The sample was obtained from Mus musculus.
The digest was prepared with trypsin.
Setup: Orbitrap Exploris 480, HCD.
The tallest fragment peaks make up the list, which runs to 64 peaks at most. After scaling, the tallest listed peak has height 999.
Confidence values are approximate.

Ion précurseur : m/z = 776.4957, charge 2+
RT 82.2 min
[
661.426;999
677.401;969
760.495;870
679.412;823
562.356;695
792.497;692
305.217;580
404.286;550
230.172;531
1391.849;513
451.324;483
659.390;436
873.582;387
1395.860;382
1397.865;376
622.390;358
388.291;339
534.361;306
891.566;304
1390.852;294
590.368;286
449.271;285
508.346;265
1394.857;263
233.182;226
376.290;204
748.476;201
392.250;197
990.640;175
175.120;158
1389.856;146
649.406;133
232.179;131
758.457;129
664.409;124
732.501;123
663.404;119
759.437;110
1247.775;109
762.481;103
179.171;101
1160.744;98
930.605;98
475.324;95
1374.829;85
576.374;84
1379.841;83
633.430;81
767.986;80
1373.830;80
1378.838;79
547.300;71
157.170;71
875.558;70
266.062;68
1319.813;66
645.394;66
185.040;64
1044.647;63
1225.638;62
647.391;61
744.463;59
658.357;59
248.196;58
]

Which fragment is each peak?
305.22 is tag ion; 392.25 is b1; 449.27 is b2; 451.32 is y1; 508.35 is y2; 534.36 is a3; 562.36 is b3; 622.39 is y3; 633.43 is a4; 661.43 is b4; 679.41 is y4; 732.50 is a5; 760.50 is b5; 767.99 is precursor-NH3++; 792.50 is y5; 873.58 is b6; 891.57 is y6; 930.61 is b7; 990.64 is y7; 1044.65 is b8; 1160.74 is y9

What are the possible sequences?
(tmtpro)-SGIVVLGNGK(tmtpro) (99%)

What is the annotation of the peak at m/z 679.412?
At m/z 679.412 the ion is y4, which denotes the last 4 residues (GNGK), charge 1+.

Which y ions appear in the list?
y1, y2, y3, y4, y5, y6, y7 and y9.

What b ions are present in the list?
b1, b2, b3, b4, b5, b6, b7 and b8.

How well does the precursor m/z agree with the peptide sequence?
The theoretical m/z is 776.4893, which gives an error of +8.2 ppm.